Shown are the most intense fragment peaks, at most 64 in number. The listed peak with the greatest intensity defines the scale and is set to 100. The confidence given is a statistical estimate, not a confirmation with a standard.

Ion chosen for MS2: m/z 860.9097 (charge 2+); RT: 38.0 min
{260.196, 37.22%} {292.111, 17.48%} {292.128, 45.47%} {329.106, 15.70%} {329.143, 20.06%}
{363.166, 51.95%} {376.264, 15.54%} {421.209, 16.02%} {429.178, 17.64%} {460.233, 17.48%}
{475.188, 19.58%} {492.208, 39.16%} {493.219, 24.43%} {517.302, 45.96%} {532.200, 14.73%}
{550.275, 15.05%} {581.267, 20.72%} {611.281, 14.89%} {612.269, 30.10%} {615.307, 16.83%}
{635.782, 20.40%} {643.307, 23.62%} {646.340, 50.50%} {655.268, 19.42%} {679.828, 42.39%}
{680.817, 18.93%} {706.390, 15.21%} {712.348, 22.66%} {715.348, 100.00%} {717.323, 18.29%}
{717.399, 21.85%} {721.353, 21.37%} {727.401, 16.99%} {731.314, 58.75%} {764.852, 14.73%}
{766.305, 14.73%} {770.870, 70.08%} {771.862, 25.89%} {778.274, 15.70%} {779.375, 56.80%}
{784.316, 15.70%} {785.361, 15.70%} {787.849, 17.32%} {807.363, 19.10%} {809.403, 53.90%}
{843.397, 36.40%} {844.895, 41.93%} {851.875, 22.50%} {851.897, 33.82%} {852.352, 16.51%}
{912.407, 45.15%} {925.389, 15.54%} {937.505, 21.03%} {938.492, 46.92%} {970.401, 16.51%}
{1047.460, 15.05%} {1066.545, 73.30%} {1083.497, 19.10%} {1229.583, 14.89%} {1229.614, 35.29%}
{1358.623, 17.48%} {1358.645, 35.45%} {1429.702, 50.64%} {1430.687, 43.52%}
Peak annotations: y_2 (260.196), b_2 (292.128), int QAE (329.143), b_3 (363.166), int YEK (421.209), b_4-NH3 (475.188), b_4 (492.208), y_4 (517.302), y_9++ (615.307), y_5 (646.340), b_5 (655.268), y_10++ (679.828), y_11++ (715.348), b_11++ (731.314), b_6-H2O (766.305), y_12-NH3++ (770.870), y_12++ (779.375), b_6 (784.316), b_12++ (787.849), y_6 (809.403), p-H2O++ (851.897), b_7 (912.407), y_7 (937.505), y_8 (1066.545), y_9 (1229.614), y_10 (1358.645), y_11 (1429.702)
Peptide: YQAEYEKYEQELK - 75%

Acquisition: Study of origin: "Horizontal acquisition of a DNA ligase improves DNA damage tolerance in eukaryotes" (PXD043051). Source species: Adineta vaga. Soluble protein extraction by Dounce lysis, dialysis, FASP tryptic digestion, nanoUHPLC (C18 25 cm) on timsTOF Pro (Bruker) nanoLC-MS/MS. Sample conditions: material: whole animal soluble protein extract. Protease used: trypsin. Mass spectrometer used: timsTOF Pro.